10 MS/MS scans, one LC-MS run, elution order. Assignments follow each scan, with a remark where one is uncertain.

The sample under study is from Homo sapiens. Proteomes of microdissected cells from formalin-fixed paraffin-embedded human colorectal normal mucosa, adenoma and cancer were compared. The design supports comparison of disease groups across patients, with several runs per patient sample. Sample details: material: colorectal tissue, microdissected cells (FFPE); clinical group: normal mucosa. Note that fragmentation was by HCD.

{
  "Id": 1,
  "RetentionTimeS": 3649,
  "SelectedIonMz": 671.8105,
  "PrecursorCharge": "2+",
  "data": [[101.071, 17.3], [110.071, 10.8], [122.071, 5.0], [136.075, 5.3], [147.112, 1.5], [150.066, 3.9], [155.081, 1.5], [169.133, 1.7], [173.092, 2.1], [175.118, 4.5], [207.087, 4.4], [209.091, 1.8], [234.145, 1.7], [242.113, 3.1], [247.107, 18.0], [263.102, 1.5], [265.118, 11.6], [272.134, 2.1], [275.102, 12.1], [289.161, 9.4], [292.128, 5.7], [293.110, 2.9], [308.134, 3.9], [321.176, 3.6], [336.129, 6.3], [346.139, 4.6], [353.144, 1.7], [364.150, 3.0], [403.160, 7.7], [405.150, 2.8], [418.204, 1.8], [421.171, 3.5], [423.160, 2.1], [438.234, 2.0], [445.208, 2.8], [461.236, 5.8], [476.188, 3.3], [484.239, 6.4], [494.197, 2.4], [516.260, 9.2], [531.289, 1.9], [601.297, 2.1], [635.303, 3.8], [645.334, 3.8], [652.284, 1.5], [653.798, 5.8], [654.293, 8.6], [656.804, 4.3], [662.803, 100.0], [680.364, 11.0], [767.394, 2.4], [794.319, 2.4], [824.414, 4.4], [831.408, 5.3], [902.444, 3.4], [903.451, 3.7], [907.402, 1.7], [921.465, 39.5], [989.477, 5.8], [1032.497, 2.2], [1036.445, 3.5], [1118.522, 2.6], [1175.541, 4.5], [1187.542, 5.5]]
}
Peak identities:
147.112  y_1 +K
234.145  y_2 +S
321.176  y_3 +S
484.239  y_4 +Y
680.364  y_6 +PV
767.394  y_7 +S
824.414  y_8 +G
921.465  y_9 +P
461.236  y_9²⁺
293.110  b_2 +EY
421.171  b_3 +Q
903.451  y_9-H2O
1032.497  y_10-NH3
516.260  y_10-H2O²⁺
275.102  b_2-H2O
403.160  b_3-H2O
265.118  a_2
662.803  precursor-NH3²⁺
155.081  internal PG
242.113  internal PGS
292.128  internal YQ
438.234  internal PGSPV
601.297  internal PGSPVY
101.071  Q immonium
136.075  Y immonium
Sequence: EYQPGSPVYSSK picked at isotope +1
Assignment confidence: weak, 50%
Other possibilities: EYQ(deam)PGSPVYSSK - very weak, 35%
Deamidation and a 13C precursor both add about 1 Da.
Source protein: Mucin-2 (MUC2, Q02817)
Species: Homo sapiens
Measured neutral mass: 1341.606 Da (M+1 peak)

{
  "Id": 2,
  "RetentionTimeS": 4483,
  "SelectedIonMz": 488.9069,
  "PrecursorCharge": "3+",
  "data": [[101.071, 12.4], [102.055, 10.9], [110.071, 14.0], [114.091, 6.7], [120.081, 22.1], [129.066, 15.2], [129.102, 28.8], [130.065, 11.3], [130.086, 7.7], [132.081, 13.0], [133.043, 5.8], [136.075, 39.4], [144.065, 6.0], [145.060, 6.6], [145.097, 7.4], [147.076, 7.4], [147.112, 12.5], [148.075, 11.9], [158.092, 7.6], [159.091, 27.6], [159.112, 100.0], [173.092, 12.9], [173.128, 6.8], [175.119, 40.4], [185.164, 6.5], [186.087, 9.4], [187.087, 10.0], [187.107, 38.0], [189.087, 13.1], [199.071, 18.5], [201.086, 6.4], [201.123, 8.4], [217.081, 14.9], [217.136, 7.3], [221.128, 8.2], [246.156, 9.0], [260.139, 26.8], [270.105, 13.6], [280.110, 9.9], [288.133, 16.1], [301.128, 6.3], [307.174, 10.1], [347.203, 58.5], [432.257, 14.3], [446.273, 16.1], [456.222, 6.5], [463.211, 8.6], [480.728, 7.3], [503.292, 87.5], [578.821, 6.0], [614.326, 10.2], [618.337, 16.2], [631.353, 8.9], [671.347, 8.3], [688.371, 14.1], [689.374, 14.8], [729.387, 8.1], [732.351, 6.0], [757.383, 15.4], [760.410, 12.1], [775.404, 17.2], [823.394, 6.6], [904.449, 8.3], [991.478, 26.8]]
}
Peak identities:
175.119  y_1 +R
246.156  y_2 +A
347.203  y_3 +T
446.273  y_4 +V
503.292  y_5 +G
631.353  y_6 +Q
688.371  y_7 +G
775.404  y_8 +S
904.449  y_9 +E
991.478  y_10 +S
187.107  b_2 +SV
158.092  y_1-NH3
614.326  y_6-NH3
307.174  y_6-H2O²⁺
671.347  y_7-NH3
456.222  b_4-H2O
159.112  a_2
145.060  internal SG
145.097  internal TA-CO
173.092  internal TA
173.128  internal VT-CO
186.087  internal GQ
201.123  internal VT
260.139  internal TW-CO
288.133  internal TW
101.071  Q immonium
102.055  E immonium
159.091  W immonium
Sequence: SVTWSESGQGVTAR
Assignment confidence: very strong, 99%
Other possibilities: none
Formula: C61H97N19O23
Theoretical neutral mass: 1463.7005 Da
Precursor mass error: -1.1 ppm
Source protein: Immunoglobulin heavy constant alpha 1 (IGHA1, P01876)
Species: Homo sapiens
Measured neutral mass: 1463.699 Da
Order taken from the database: S1-V2, T3-W4
Another precursor seems to contribute: DTAAWTVGR, charge 2, m/z 488.75; its peaks: b_2 217.081, y_4 432.257, y_5 618.337, y_6 689.374, y_7 760.410

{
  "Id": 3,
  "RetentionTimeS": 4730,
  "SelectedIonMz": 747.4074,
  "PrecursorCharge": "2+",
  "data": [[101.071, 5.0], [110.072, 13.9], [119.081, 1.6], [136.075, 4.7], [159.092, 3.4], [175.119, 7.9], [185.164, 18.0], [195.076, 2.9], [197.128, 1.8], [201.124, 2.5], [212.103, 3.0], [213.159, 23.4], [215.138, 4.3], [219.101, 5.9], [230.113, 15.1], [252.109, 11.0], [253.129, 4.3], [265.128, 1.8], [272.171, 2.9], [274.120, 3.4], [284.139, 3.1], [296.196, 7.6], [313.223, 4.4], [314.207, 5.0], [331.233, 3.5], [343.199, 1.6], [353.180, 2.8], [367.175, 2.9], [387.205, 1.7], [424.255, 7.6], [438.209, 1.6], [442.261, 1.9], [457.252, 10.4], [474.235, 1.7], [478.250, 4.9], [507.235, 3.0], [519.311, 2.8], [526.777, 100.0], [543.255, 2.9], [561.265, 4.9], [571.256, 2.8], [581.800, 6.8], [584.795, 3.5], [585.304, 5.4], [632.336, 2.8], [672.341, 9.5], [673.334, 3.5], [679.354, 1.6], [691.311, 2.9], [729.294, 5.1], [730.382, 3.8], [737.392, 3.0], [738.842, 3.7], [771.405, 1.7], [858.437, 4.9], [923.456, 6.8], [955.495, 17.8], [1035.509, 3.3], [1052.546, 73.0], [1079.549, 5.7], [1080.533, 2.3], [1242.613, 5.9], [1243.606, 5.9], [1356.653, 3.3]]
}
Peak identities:
175.119  y_1 +R
457.252  y_4 +PGQ
585.304  y_6 +GA
672.341  y_7 +S
771.405  y_8 +V
858.437  y_9 +S
955.495  y_10 +P
478.250  y_10²⁺
1052.546  y_11 +P
526.777  y_11²⁺
213.159  b_2 +VL
314.207  b_3 +T
442.261  b_4 +Q
1035.509  y_11-NH3
581.800  y_12-H2O²⁺
296.196  b_3-H2O
424.255  b_4-H2O
185.164  a_2
197.128  internal LT-H2O
212.103  internal TQ-H2O
215.138  internal LT
230.113  internal TQ
343.199  internal LTQ
101.071  Q immonium
Sequence: VLTQPPSVSGAPGQR
Assignment confidence: very strong, 99%
Other possibilities: none
Formula: C64H108N20O21
Theoretical neutral mass: 1492.7998 Da
Precursor mass error: +0.3 ppm
Measured neutral mass: 1492.800 Da
Order taken from the database: V1-L2, G10-A11, P12-Q14

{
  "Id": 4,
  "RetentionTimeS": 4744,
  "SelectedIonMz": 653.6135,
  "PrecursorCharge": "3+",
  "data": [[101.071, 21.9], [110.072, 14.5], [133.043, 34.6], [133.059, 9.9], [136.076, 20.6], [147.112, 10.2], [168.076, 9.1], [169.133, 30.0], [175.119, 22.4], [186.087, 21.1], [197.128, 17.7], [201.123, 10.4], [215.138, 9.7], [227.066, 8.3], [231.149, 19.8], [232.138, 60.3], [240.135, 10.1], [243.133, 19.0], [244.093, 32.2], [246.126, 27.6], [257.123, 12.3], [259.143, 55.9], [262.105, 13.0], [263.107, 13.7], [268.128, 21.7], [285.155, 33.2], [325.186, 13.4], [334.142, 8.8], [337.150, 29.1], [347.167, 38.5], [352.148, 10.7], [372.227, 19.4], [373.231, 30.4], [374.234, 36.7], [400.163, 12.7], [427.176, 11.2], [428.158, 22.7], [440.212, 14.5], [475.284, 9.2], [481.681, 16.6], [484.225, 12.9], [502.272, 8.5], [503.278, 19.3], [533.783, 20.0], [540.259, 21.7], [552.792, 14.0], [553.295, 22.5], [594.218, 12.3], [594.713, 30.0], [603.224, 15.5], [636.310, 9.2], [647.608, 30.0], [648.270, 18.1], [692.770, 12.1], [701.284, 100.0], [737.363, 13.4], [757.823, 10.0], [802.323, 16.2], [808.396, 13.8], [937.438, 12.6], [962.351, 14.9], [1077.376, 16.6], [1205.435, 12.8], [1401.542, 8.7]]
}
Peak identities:
175.119  y_1 +R
232.138  y_2 +G
347.167  y_3 +N(deam)
484.225  y_4 +H
802.323  y_7 +GC(cam)T
962.351  y_8 +C(cam)
481.681  y_8²⁺
1077.376  y_9 +D
1205.435  y_10 +Q
603.224  y_10²⁺
1401.542  y_12 +PV
701.284  y_12²⁺
757.823  y_13²⁺ +I
186.087  b_2 +QG
285.155  b_3 +V
594.218  y_10-H2O²⁺
594.713  y_10-NH3²⁺
692.770  y_12-NH3²⁺
168.076  b_2-H2O
268.128  b_3-NH3
427.176  b_4-H2O
428.158  b_4-NH3
540.259  b_5-H2O
737.363  b_7-NH3
101.071  a_1
647.608  precursor-H2O³⁺
169.133  internal PV-CO
197.128  internal PV
244.093  internal QD
325.186  internal PVQ
440.212  internal PVQD
110.072  H immonium
133.043  C(cam) immonium
Sequence: QGVC(cam)IPVQDC(cam)GC(cam)THN(deam)GR
Assignment confidence: very strong, 99%
Other possibilities: none
Formula: C76H123N27O28S3
Theoretical neutral mass: 1957.8193 Da
Precursor mass error: -0.3 ppm
Source protein: IgGFc-binding protein (FCGBP, Q9Y6R7)
Species: Homo sapiens
Measured neutral mass: 1957.819 Da
Order taken from the database: Q1-G2, P6-V7, G11-T13

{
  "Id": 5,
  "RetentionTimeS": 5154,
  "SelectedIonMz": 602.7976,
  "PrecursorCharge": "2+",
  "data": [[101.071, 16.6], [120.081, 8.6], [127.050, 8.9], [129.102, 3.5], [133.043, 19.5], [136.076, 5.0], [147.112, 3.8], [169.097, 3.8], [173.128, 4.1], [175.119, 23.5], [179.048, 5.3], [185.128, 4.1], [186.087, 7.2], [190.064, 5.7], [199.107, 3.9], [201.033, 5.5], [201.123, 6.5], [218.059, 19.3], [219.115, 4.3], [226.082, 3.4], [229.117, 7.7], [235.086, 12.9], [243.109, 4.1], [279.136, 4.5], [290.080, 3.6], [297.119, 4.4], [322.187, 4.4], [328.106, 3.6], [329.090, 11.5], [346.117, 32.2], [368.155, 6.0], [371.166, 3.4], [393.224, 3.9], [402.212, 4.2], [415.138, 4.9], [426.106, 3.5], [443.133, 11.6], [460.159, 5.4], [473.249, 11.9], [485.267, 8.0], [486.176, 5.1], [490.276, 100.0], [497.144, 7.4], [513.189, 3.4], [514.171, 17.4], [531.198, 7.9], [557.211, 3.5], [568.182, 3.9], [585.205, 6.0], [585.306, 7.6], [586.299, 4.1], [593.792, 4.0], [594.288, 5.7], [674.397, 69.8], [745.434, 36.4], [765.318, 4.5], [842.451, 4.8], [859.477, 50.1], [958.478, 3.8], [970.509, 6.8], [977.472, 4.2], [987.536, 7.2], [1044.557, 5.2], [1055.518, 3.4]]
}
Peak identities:
175.119  y_1 +R
322.187  y_2 +F
393.224  y_3 +A
490.276  y_4 +P
674.397  y_6 +AL
745.434  y_7 +A
859.477  y_8 +N
987.536  y_9 +Q
1044.557  y_10 +G
218.059  b_2 +C(cam)G
346.117  b_3 +Q
460.159  b_4 +N
531.198  b_5 +A
473.249  y_4-NH3
842.451  y_8-NH3
970.509  y_9-NH3
328.106  b_3-H2O
329.090  b_3-NH3
443.133  b_4-NH3
513.189  b_5-H2O
514.171  b_5-NH3
585.205  b_6-NH3
133.043  a_1
190.064  a_2
593.792  precursor-H2O²⁺
594.288  precursor-NH3²⁺
169.097  internal PA
185.128  internal AL
186.087  internal GQ
243.109  internal QN
371.166  internal GQNA
101.071  Q immonium
120.081  F immonium
Sequence: C(cam)GQNAALPAFR
Assignment confidence: very strong, 99%
Other possibilities: none
Formula: C51H81N17O15S
Theoretical neutral mass: 1203.5819 Da
Precursor mass error: -1.0 ppm
Source protein: IgGFc-binding protein (FCGBP, Q9Y6R7)
Species: Homo sapiens
Measured neutral mass: 1203.581 Da
Order taken from the database: A6-L7

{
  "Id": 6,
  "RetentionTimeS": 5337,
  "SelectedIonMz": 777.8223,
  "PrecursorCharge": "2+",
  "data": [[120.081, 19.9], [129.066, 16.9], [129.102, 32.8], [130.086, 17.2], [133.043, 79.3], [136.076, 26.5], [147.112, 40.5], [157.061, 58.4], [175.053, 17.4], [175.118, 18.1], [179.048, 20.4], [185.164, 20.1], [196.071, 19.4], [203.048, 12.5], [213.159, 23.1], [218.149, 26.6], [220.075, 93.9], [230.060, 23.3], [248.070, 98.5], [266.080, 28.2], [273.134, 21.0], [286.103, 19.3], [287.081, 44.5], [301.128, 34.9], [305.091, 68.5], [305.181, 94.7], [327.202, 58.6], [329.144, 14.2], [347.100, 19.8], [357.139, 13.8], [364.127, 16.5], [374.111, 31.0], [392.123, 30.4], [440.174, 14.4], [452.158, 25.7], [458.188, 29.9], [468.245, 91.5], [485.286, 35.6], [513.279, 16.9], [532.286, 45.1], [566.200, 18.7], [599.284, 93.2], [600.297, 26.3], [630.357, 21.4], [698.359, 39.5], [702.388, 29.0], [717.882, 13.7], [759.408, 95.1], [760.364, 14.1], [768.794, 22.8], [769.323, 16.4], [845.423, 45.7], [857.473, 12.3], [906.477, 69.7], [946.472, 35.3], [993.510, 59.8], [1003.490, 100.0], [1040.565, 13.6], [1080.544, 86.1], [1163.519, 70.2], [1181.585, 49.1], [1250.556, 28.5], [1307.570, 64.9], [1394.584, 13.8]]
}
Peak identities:
147.112  y_1 +K
218.149  y_2 +A
305.181  y_3 +S
468.245  y_4 +Y
599.284  y_5 +M
698.359  y_6 +V
845.423  y_7 +F
946.472  y_8 +T
1003.490  y_9 +G
1163.519  y_10 +C(cam)
1250.556  y_11 +S
1307.570  y_12 +G
248.070  b_2 +C(cam)S
305.091  b_3 +G
392.123  b_4 +S
129.102  y_1-H2O
130.086  y_1-NH3
230.060  b_2-H2O
287.081  b_3-H2O
374.111  b_4-H2O
133.043  a_1
220.075  a_2
364.127  a_4
120.081  F immonium
136.076  Y immonium
Sequence: C(cam)SGSC(cam)GTFVMYSAK
Assignment confidence: very strong, 99%
Other possibilities: none
Formula: C64H99N17O22S3
Theoretical neutral mass: 1553.6313 Da
Precursor mass error: -0.8 ppm
Source protein: Mucin-2 (MUC2, Q02817)
Species: Homo sapiens
Measured neutral mass: 1553.630 Da
Order taken from the database: C1-S2

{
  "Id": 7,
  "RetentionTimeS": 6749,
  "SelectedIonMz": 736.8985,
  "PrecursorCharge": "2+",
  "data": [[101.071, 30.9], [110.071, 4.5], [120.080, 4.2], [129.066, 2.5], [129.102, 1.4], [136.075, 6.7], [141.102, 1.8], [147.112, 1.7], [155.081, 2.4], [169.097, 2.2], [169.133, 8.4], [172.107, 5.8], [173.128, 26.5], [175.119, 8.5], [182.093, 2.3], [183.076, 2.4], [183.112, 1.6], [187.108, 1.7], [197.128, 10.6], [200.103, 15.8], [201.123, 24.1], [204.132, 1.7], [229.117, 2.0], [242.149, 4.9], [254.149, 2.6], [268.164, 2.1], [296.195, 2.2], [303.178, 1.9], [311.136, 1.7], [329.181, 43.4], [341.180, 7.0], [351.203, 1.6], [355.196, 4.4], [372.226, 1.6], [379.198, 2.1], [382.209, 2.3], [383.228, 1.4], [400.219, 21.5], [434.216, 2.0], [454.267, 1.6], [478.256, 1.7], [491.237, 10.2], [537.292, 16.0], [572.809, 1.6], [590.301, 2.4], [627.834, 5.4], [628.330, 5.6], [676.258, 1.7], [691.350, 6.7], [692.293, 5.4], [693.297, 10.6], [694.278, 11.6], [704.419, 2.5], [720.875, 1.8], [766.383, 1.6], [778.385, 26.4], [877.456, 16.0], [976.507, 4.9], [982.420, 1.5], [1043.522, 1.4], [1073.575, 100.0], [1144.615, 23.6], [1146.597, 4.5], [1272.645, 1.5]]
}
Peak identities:
175.119  y_1 +R
303.178  y_2 +Q
434.216  y_3 +M
491.237  y_4 +G
590.301  y_5 +V
691.350  y_6 +T
778.385  y_7 +S
877.456  y_8 +V
1073.575  y_10 +PV
537.292  y_10²⁺
1144.615  y_11 +A
572.809  y_11²⁺
201.123  b_2 +SL
329.181  b_3 +Q
400.219  b_4 +A
627.834  y_12-H2O²⁺
628.330  y_12-NH3²⁺
183.112  b_2-H2O
382.209  b_4-H2O
173.128  a_2
372.226  a_4
141.102  internal AP-CO
169.097  internal AP
169.133  internal PV-CO
172.107  internal QA-CO
187.108  internal VS
197.128  internal PV
200.103  internal QA
242.149  internal LQ
268.164  internal APV
296.195  internal PVV
383.228  internal PVVS
101.071  Q immonium
Sequence: SLQAPVVSTVGMQR
Assignment confidence: very strong, 99%
Other possibilities: none
Formula: C62H109N19O20S
Theoretical neutral mass: 1471.7817 Da
Precursor mass error: +0.5 ppm
Source protein: Keratin, type I cytoskeletal 20 (KRT20, P35900)
Species: Homo sapiens
Measured neutral mass: 1471.782 Da
Order taken from the database: S1-L2, P5-V6

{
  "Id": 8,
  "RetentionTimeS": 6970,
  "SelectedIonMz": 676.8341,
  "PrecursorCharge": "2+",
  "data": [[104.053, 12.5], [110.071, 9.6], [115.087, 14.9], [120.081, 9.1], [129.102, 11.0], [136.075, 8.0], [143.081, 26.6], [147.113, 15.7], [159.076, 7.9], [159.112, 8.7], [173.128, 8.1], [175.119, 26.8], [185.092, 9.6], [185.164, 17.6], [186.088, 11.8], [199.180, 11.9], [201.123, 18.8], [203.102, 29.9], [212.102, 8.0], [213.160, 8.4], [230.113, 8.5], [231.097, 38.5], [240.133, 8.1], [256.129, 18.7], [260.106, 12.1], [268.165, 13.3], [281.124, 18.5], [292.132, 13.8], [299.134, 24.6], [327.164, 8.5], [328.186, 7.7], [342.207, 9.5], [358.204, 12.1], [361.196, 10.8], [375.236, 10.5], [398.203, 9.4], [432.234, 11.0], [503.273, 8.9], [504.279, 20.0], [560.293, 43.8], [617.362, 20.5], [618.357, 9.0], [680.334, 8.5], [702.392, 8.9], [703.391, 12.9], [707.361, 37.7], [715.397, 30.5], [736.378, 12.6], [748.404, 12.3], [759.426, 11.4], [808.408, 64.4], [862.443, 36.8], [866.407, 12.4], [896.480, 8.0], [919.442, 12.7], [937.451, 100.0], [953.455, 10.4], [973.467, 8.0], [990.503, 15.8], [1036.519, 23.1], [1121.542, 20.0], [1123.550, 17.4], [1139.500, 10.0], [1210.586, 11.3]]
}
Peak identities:
175.119  y_1 +R
361.196  y_2 +W
432.234  y_3 +A
503.273  y_4 +A
560.293  y_5 +G
707.361  y_6 +F
808.408  y_7 +T
937.451  y_8 +E
1036.519  y_9 +V
1123.550  y_10 +S
1210.586  y_11 +S
143.081  b_2 +AA
230.113  b_3 +S
919.442  y_8-H2O
212.102  b_3-H2O
299.134  b_4-H2O
398.203  b_5-H2O
115.087  a_2
159.076  internal AS
203.102  internal ET-CO
231.097  internal ET
120.081  F immonium
Sequence: AASSVETFGAAWR
Assignment confidence: very strong, 99%
Other possibilities: none
Formula: C60H89N17O19
Theoretical neutral mass: 1351.6521 Da
Precursor mass error: +1.2 ppm
Source protein: IgGFc-binding protein (FCGBP, Q9Y6R7)
Species: Homo sapiens
Measured neutral mass: 1351.654 Da
Order taken from the database: none

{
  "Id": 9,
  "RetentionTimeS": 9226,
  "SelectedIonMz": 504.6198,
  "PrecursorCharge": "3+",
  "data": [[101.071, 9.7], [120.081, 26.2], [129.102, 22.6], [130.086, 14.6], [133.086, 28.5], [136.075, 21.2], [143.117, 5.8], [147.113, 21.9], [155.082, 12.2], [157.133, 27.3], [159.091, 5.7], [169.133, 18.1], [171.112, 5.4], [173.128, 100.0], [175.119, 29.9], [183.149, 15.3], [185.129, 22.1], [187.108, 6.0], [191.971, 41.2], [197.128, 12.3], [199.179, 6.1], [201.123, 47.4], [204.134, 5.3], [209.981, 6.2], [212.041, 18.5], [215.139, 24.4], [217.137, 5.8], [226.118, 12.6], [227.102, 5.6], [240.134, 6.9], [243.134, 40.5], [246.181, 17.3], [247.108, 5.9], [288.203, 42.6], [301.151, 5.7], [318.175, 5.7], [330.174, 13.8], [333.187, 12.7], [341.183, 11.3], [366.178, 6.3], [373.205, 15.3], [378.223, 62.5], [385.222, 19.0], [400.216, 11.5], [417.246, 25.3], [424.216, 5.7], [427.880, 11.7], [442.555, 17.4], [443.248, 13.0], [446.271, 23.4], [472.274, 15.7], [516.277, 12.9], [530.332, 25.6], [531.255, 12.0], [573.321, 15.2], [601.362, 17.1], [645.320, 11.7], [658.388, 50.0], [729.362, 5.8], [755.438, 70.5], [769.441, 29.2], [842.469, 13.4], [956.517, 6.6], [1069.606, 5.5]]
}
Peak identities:
175.119  y_1 +R
288.203  y_2 +L
417.246  y_3 +E
530.332  y_4 +I
601.362  y_5 +A
658.388  y_6 +G
755.438  y_7 +P
378.223  y_7²⁺
842.469  y_8 +S
956.517  y_9 +N
1069.606  y_10 +L
201.123  b_2 +TV
443.248  b_4 +LE
400.216  y_3-NH3
173.128  a_2
155.082  internal PG
157.133  internal AI-CO
185.129  internal AI
215.139  internal LE-CO
226.118  internal PGA
243.134  internal LE
Sequence: TVLELNSPGAIELR
Assignment confidence: very strong, 99%
Other possibilities: none
Formula: C66H114N18O22
Theoretical neutral mass: 1510.8355 Da
Precursor mass error: +1.4 ppm
Source protein: 11-beta-hydroxysteroid dehydrogenase type 2 (HSD11B2, P80365)
Species: Homo sapiens
Measured neutral mass: 1510.838 Da
Order taken from the database: T1-V2, L3-E4

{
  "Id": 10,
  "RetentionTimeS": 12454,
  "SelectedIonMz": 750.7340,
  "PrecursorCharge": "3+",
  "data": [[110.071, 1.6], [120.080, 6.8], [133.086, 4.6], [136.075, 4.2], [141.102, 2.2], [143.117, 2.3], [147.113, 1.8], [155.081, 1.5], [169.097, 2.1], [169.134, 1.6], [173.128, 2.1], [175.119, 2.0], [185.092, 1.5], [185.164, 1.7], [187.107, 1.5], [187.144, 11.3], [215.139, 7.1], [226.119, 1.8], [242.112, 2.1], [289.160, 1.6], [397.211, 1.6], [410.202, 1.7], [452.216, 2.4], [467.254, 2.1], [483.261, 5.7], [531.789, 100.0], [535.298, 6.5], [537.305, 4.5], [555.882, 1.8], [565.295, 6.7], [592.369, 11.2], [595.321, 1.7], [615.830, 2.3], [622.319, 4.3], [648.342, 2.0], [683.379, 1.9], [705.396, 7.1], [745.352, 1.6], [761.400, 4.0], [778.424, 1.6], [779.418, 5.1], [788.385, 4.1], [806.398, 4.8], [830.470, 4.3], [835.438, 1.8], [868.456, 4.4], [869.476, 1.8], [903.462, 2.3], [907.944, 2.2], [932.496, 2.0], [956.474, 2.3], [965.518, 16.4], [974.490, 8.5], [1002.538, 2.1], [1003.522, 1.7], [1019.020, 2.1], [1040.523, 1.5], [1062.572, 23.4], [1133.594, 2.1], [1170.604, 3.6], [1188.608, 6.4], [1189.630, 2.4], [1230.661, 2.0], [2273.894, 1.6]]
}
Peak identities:
175.119  y_1 +R
289.160  y_3 +GG
535.298  y_5 +FV
705.396  y_7 +GL
868.456  y_8 +Y
965.518  y_9 +P
483.261  y_9²⁺
1062.572  y_10 +P
531.789  y_10²⁺
1133.594  y_11 +A
1230.661  y_12 +P
615.830  y_12²⁺
215.139  b_2 +TL
537.305  b_6
779.418  b_8 +EI
1188.608  b_13
648.342  b_7-H2O
1002.538  b_11-H2O
1170.604  b_13-H2O
187.144  a_2
141.102  internal PA-CO
155.081  internal GP
169.097  internal PA
185.092  internal PS
226.119  internal PAG
242.112  internal GPS
452.216  internal PAGPE
565.295  internal PAGPEI
120.080  F immonium
136.075  Y immonium
Sequence: TLPAGPEIGPSPAPPYGLFVGGR
Assignment confidence: very strong, 99%
Other possibilities: none
Formula: C105H160N26O29
Theoretical neutral mass: 2249.1845 Da
Precursor mass error: -1.9 ppm
Source protein: Aldehyde dehydrogenase family 16 member A1 (ALDH16A1, Q8IZ83)
Species: Homo sapiens
Measured neutral mass: 2249.180 Da
Order taken from the database: T1-L2, P3-P6, E7-I8, G9-S11, G17-L18, F19-V20